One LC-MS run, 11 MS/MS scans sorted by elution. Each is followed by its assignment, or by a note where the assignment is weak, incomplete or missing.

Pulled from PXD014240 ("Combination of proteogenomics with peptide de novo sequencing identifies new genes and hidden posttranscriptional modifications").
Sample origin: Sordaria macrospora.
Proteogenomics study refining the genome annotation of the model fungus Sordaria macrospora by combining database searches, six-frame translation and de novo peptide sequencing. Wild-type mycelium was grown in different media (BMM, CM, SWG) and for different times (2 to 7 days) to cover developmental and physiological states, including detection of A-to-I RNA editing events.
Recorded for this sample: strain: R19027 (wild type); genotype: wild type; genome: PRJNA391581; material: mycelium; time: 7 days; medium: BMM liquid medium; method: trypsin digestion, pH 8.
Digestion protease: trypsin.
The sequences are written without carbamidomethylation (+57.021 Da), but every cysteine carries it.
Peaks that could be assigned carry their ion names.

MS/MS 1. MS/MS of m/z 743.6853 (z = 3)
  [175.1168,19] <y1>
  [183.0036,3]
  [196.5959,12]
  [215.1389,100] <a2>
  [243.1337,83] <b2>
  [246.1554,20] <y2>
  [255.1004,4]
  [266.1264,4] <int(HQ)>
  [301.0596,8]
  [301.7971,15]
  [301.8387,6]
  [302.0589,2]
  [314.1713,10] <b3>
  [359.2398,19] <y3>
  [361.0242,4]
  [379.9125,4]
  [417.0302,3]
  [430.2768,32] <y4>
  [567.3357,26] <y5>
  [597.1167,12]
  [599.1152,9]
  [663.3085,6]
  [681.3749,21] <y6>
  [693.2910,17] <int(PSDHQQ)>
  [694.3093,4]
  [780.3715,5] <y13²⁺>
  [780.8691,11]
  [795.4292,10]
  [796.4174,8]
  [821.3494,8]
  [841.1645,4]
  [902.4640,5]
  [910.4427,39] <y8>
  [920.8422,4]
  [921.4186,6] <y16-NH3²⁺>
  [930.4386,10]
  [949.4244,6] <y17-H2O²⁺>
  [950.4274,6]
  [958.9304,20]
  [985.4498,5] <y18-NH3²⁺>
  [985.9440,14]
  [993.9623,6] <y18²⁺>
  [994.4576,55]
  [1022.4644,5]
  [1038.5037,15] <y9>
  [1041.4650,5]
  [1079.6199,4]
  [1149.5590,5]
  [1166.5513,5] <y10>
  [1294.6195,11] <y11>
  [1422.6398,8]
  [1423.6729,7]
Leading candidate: LEAGPSDHQQQQNN[+0.9840]NHAIAR, probability 60%; or LEAGPSDHQQQQN[+0.9840]NNHAIAR, probability 35%
Organism: Sordaria macrospora

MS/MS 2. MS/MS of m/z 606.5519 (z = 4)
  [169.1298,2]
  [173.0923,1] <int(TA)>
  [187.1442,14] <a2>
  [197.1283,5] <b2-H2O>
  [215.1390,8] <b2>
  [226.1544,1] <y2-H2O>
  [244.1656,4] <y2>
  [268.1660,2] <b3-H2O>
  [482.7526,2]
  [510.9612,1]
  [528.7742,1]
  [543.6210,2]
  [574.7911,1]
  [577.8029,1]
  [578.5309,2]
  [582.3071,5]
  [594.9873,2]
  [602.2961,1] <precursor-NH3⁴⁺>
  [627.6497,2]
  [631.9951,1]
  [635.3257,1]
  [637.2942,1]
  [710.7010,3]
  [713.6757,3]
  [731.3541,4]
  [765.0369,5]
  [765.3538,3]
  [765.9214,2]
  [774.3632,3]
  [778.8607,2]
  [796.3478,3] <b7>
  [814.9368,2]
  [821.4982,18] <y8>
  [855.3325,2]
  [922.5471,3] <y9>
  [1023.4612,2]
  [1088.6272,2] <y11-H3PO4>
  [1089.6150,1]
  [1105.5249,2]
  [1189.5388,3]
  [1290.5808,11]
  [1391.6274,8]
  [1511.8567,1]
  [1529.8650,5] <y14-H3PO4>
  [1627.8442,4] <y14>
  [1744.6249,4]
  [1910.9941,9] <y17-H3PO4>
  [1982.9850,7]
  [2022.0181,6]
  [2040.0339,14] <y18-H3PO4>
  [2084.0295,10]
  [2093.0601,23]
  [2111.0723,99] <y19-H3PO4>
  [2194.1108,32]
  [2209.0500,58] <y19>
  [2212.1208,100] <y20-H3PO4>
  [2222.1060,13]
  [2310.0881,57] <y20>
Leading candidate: LTAEEHDERRPS[+79.9663]TPGGRPIPK, probability 75%; or LTAEEHDERRPST[+79.9663]PGGRPIPK, probability 10%
Organism: Sordaria macrospora

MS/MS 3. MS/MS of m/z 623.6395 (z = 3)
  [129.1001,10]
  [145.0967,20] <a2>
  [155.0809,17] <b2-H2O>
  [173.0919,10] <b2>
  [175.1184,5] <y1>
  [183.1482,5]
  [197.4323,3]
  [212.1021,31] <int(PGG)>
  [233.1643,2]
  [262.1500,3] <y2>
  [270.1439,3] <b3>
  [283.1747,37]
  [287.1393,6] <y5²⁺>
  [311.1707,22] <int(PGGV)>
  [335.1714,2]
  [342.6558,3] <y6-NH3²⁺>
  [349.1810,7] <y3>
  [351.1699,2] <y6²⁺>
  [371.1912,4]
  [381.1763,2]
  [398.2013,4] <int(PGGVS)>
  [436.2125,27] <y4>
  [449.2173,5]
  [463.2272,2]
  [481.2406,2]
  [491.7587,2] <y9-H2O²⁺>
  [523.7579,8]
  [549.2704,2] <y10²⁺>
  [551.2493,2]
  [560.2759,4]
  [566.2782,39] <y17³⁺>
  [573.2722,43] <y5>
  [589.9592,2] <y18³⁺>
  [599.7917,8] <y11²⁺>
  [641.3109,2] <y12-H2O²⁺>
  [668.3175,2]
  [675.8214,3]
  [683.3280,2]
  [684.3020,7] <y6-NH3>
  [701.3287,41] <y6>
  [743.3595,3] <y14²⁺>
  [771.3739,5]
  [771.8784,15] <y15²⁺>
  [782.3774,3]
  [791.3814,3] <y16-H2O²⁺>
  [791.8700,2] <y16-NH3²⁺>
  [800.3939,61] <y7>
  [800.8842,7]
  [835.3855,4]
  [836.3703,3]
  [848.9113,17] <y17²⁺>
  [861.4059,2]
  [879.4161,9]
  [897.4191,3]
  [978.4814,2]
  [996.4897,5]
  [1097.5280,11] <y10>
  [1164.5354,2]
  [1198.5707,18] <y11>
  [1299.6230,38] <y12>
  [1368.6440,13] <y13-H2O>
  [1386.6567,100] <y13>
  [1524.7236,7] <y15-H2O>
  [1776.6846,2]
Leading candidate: TAPGGVSTTN[-17.0265]VTVQHSSSR, probability 70%

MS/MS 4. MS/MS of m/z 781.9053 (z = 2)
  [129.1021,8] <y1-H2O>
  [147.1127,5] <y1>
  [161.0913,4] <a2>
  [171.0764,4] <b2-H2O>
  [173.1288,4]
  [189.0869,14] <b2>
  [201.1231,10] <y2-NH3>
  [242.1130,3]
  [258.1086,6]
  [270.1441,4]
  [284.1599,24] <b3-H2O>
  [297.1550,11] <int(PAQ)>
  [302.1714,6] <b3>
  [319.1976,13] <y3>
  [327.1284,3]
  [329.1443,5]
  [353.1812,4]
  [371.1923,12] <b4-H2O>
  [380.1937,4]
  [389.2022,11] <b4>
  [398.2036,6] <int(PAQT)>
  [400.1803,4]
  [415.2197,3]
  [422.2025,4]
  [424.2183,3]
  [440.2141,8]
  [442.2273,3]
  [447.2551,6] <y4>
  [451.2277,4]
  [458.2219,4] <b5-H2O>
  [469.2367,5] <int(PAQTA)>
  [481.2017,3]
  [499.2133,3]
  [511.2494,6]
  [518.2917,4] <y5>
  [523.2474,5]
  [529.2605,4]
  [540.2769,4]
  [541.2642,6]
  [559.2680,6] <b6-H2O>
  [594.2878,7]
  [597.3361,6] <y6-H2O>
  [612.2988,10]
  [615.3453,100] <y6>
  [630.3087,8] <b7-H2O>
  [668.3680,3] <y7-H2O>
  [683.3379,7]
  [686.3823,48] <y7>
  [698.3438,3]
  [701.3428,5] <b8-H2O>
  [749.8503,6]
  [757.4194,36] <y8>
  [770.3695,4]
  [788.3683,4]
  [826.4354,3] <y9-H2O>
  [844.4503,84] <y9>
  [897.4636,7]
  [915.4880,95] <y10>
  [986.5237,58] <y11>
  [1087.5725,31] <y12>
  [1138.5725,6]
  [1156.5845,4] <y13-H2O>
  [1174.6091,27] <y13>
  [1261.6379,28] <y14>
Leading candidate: TSLSSTAASAAPAQTAK, probability 99%
Modifications: none; Elemental formula: C64H111N19O26; Theoretical neutral mass: 1561.7948 Da; Organism: Sordaria macrospora

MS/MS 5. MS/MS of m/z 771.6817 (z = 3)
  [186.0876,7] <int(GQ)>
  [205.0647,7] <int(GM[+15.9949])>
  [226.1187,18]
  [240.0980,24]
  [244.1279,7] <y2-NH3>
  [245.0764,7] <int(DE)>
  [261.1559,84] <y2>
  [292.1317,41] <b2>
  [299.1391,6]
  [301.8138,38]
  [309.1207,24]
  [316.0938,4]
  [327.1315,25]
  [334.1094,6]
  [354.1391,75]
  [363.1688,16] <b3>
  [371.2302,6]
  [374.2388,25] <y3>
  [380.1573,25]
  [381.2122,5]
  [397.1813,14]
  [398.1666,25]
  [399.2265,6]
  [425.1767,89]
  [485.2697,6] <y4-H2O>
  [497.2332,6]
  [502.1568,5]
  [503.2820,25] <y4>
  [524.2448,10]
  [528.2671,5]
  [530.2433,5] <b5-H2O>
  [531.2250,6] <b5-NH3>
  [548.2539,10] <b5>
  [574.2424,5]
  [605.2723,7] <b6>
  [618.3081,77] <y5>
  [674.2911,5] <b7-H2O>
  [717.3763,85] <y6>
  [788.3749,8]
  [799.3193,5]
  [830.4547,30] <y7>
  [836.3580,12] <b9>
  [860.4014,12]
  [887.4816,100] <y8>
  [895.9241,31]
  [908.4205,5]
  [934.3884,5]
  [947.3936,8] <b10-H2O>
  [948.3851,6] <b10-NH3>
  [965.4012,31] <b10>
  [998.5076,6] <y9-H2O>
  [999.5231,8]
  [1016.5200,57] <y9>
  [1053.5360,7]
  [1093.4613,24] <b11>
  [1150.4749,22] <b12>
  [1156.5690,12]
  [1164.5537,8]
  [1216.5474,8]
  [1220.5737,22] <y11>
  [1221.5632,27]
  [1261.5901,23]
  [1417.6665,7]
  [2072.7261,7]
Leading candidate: M[+31.9898]KAGQGSGSEQGM[+15.9949]EGLVDEINK, probability 90%
Modifications: dioxidation on M1 and oxidation on M13; Elemental formula: C91H153N27O39S2; Theoretical neutral mass: 2312.0260 Da; Organism: Sordaria macrospora

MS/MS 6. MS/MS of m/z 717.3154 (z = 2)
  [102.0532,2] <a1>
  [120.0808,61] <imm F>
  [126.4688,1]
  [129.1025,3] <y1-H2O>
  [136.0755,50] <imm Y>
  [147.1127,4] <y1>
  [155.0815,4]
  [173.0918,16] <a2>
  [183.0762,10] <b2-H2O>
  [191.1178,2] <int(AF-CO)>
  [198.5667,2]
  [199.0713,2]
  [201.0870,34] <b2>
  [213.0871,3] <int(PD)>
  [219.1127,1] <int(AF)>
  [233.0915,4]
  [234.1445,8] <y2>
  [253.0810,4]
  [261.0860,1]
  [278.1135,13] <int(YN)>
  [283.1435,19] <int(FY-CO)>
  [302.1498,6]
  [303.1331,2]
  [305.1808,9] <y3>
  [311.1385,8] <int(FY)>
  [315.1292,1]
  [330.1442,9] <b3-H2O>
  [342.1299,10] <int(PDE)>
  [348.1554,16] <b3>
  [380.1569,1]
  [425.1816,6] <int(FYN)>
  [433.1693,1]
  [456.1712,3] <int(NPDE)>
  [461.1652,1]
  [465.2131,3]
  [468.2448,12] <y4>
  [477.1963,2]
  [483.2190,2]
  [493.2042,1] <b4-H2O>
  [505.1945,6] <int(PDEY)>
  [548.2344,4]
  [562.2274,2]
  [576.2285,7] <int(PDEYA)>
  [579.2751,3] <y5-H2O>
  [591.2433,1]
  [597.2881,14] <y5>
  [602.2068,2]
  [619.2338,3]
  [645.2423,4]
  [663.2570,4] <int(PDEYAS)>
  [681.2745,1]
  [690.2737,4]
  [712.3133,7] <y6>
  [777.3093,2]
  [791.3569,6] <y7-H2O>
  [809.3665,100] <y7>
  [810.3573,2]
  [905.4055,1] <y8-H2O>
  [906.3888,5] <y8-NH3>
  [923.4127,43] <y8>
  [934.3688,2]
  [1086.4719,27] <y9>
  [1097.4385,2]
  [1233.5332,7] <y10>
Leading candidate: EAFYNPDEYASK, probability 99%
Modifications: none; Elemental formula: C65H88N14O23; Theoretical neutral mass: 1432.6147 Da; Organism: Sordaria macrospora

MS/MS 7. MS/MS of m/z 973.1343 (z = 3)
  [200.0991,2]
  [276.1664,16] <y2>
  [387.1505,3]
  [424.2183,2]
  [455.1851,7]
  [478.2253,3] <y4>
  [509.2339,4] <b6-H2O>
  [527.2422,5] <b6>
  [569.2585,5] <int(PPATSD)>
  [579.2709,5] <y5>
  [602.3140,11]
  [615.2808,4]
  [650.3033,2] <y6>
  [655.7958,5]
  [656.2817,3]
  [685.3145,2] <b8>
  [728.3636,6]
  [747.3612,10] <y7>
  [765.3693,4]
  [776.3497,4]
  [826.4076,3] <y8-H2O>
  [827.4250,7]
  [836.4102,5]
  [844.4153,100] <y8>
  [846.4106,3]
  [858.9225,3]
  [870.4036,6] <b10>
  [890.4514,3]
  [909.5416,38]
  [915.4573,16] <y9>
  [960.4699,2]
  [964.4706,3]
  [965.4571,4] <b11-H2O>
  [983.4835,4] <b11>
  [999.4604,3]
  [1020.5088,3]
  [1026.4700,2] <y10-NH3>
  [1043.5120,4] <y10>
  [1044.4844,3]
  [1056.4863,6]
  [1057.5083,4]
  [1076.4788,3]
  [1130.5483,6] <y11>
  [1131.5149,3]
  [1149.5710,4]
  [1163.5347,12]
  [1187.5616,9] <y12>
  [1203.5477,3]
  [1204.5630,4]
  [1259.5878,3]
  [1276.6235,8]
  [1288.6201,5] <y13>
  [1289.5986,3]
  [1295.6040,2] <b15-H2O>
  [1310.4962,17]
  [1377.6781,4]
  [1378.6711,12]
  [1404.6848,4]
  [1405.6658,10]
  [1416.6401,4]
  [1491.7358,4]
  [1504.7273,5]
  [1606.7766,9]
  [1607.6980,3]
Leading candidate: TGN[+0.9840]GPVSANALTGTASTGATGSQAPPATSDTR, probability 80%

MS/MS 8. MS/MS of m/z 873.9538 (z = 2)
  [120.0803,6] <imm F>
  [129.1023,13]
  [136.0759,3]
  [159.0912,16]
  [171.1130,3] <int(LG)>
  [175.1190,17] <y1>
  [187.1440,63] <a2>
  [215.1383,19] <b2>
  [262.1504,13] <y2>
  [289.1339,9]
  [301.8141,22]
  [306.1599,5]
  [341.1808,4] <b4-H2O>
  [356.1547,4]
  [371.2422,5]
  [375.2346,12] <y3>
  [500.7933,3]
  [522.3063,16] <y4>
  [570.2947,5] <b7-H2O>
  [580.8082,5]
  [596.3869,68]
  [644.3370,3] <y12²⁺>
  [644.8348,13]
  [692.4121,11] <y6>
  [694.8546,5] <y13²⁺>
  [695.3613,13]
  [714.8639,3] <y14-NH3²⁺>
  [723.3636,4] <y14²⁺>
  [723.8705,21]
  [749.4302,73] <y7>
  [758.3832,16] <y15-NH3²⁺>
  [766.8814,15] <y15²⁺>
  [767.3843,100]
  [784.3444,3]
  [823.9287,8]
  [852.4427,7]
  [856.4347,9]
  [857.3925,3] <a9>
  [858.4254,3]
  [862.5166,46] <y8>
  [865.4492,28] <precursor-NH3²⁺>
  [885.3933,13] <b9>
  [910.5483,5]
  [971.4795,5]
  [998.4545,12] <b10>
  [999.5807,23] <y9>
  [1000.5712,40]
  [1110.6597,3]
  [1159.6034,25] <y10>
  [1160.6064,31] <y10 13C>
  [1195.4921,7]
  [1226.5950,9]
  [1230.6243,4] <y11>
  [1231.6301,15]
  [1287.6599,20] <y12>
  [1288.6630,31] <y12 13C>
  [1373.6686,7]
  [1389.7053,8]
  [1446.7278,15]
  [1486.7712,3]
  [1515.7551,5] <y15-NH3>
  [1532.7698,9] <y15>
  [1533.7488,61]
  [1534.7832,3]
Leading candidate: TISGTGACHLGGLFLSR, probability 99%
Modifications: only the fixed ones; Elemental formula: C75H123N23O23S; Theoretical neutral mass: 1745.8883 Da; Organism: Sordaria macrospora

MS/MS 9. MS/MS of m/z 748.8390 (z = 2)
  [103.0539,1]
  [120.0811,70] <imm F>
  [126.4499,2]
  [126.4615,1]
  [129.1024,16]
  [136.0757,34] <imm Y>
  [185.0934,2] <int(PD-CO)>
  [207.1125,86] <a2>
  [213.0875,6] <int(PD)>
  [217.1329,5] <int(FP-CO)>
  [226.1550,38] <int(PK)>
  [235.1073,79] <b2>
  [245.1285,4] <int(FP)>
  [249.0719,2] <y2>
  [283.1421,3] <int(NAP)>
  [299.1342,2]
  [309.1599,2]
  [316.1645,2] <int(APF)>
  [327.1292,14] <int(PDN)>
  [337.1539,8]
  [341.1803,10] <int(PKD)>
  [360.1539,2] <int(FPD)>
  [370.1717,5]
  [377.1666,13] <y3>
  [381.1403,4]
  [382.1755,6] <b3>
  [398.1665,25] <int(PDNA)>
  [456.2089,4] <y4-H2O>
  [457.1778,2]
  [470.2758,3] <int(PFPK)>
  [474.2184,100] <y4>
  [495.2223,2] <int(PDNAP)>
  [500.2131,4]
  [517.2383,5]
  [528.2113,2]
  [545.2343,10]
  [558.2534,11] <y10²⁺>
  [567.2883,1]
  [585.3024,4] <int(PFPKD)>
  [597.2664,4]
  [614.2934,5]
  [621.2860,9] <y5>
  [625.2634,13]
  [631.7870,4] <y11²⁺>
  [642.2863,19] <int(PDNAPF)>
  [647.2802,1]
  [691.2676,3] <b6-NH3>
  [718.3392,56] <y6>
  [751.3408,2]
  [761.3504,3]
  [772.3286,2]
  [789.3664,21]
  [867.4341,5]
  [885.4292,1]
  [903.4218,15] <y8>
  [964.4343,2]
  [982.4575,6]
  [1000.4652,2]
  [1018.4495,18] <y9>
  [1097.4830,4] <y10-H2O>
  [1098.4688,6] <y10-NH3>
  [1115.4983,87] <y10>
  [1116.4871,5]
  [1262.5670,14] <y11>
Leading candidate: AYFPDNAPFPKDD, probability 99%
Modifications: none; Elemental formula: C70H93N15O22; Theoretical neutral mass: 1495.6620 Da; Organism: Sordaria macrospora

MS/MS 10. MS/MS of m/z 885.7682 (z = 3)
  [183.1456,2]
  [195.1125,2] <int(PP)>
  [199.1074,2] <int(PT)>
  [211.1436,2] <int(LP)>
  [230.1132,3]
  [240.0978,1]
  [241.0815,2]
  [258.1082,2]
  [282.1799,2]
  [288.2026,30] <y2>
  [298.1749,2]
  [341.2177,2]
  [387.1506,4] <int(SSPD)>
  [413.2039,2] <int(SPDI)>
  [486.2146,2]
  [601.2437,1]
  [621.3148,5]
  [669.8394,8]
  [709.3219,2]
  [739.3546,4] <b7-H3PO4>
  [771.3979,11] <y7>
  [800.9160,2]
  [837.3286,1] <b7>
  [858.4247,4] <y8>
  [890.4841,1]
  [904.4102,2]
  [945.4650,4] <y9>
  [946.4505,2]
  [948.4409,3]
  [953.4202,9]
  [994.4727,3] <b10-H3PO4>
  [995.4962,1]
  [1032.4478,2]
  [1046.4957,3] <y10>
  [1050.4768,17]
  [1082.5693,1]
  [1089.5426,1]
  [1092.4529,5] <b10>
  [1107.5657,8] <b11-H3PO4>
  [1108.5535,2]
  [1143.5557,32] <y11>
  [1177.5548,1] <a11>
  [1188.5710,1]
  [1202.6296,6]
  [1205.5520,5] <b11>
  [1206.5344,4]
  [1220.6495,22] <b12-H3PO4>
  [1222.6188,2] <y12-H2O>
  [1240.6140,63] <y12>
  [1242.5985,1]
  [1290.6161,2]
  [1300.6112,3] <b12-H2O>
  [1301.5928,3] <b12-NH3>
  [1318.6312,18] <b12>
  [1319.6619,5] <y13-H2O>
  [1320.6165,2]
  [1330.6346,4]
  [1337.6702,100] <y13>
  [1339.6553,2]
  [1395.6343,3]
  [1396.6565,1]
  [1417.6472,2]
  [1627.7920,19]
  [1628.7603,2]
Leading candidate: DSKLS[+79.9663]PEPTGILPPPTSSPSSPDIR, probability 65%; or DS[+79.9663]KLSPEPTGILPPPTSSPSSPDIR, probability 10%

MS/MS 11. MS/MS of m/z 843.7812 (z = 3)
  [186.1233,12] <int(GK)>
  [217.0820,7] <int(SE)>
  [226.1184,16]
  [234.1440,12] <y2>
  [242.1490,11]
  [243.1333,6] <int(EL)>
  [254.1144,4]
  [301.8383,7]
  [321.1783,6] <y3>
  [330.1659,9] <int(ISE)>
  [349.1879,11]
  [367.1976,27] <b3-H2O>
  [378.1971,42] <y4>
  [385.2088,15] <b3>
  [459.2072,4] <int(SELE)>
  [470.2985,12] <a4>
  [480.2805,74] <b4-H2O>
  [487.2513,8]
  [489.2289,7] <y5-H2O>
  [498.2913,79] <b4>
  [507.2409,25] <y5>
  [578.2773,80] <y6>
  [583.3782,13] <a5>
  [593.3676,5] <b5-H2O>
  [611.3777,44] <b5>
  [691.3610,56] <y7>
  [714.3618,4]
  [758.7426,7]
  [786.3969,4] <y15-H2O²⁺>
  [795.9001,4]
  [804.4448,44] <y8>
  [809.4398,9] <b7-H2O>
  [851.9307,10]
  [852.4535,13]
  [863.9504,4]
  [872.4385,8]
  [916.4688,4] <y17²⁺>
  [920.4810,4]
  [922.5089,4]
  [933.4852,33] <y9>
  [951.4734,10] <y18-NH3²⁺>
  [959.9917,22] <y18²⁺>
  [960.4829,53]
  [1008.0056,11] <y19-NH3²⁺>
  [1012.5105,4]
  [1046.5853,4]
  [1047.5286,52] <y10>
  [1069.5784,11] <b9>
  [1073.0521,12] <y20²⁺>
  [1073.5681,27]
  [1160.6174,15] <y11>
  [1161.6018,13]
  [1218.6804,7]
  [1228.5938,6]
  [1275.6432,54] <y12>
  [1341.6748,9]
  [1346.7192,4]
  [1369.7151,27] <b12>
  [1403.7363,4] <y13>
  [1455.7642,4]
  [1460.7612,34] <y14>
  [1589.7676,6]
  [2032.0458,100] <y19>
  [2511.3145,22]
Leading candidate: LDK[+27.9949]LISELEGKDLNELIAEGSSK, probability 55%; or [+27.9949]-LDKLISELEGKDLNELIAEGSSK, probability 35%
Organism: Sordaria macrospora